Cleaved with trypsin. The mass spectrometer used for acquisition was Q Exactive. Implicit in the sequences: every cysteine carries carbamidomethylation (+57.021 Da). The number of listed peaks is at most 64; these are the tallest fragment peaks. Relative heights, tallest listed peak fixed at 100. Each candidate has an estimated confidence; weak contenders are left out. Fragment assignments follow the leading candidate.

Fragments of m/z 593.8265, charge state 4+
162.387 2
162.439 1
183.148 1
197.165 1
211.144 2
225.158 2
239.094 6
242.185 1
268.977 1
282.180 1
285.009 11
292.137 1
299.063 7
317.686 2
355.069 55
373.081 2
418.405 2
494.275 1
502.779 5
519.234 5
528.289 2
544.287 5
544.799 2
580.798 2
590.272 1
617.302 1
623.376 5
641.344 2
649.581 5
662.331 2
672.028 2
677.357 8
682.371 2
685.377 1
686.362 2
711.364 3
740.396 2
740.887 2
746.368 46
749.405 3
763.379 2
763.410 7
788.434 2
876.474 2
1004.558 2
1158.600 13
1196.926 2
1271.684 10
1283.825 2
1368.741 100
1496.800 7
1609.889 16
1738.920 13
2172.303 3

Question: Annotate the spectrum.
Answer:
  519.234 y4
  746.368 y6
  544.287 y9²⁺
  1158.600 y10
  1271.684 y11
  1368.741 y12
  1496.800 y13
  1609.889 y14
  1738.920 y15
  677.357 y18³⁺
  242.185 b2
  317.686 b6²⁺
  763.410 b7
  1004.558 b9
  502.779 b9²⁺
  740.396 y13-NH3²⁺
  225.158 b2-NH3
  183.148 internal PL-CO
  211.144 internal PL
  282.180 internal PLA
  292.137 internal PGH
  623.376 internal PLALID

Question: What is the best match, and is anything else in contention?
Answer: KLTPGHELQPLALIDARPCSR
P(correct): 0.99

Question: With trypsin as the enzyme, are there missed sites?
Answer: 1 altogether: after K1.

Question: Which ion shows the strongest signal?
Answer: The m/z 1368.741 peak is y12, meaning the last 12 residues (PLALIDARPCSR), charge 1+.

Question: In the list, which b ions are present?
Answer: b2, b6, b7 and b9.

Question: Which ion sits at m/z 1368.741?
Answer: m/z 1368.741 is assigned as y12, that is, the last 12 residues (PLALIDARPCSR), charge 1+.